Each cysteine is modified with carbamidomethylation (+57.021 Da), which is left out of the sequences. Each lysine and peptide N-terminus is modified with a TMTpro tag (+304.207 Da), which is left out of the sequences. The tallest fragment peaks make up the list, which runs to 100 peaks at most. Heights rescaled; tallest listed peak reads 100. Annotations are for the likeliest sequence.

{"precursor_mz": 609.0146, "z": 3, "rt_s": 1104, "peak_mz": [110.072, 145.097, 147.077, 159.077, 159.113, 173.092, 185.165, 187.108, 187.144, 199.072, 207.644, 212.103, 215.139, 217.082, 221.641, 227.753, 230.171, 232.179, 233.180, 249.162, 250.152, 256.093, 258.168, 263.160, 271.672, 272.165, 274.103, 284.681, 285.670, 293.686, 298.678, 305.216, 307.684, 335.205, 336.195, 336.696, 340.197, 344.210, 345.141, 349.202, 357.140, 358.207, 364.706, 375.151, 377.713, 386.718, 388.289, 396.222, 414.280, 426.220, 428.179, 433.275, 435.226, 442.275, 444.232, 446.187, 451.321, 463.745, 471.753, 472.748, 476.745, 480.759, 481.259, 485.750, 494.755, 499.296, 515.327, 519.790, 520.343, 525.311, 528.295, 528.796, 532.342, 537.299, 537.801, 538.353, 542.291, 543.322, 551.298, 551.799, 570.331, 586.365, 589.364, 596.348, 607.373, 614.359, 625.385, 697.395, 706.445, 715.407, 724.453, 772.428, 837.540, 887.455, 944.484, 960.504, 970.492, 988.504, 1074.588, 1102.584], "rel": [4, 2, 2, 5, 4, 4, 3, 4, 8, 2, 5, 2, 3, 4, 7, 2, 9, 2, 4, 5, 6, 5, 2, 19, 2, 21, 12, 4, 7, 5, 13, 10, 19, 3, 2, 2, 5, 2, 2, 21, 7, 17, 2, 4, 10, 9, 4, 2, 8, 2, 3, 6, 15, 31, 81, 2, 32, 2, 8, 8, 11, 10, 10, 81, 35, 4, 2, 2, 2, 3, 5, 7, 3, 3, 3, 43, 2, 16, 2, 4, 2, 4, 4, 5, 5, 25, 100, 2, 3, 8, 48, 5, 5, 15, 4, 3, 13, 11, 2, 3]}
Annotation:
mz,ion
451.321,y1
538.353,y2
625.385,y3
724.453,y4
837.540,y5
442.275,b1
221.641,b1(2+)
543.322,b2
272.165,b2(2+)
614.359,b3
307.684,b3(2+)
715.407,b4
358.207,b4(2+)
772.428,b5
386.718,b5(2+)
887.455,b6
444.232,b6(2+)
988.504,b7
494.755,b7(2+)
551.298,b8(2+)
520.343,y2-H2O
607.373,y3-H2O
706.445,y4-H2O
525.311,b2-H2O
263.160,b2-H2O(2+)
596.348,b3-H2O
298.678,b3-H2O(2+)
697.395,b4-H2O
349.202,b4-H2O(2+)
377.713,b5-H2O(2+)
435.226,b6-H2O(2+)
970.492,b7-H2O
485.750,b7-H2O(2+)
542.291,b8-H2O(2+)
414.280,a1
515.327,a2
586.365,a3
960.504,a7
145.097,int(TA-CO)
159.077,int(TG)
159.113,int(VS-CO)
173.092,int(TA)
187.108,int(VS)
187.144,int(TI-CO)
199.072,int(DT-H2O)
215.139,int(TI)
217.082,int(DT)
256.093,int(TGD-H2O)
274.103,int(TGD)
345.141,int(ATGD)
375.151,int(TGDT)
110.072,immonium H
305.216,cleaved tag
Best candidate: HTATGDTIVSSK (confidence 99%)
Modified residues: only the fixed ones
Chemical formula: C66[13C]14H135N17[15N]4O26
Calculated monoisotopic mass: 1824.0238 Da
Error: -1.0 ppm
Matched intensity: 81%
Bonds covered: 11 of 11
Species: Homo sapiens
Measured neutral mass: 1824.022 Da
Order not shown by the fragments: none

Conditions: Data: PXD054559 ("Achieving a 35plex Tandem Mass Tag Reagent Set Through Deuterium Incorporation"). The biological material was derived from Homo sapiens. Sample conditions: material: cells. The digesting enzyme was trypsin. The peptide ions were fragmented by HCD.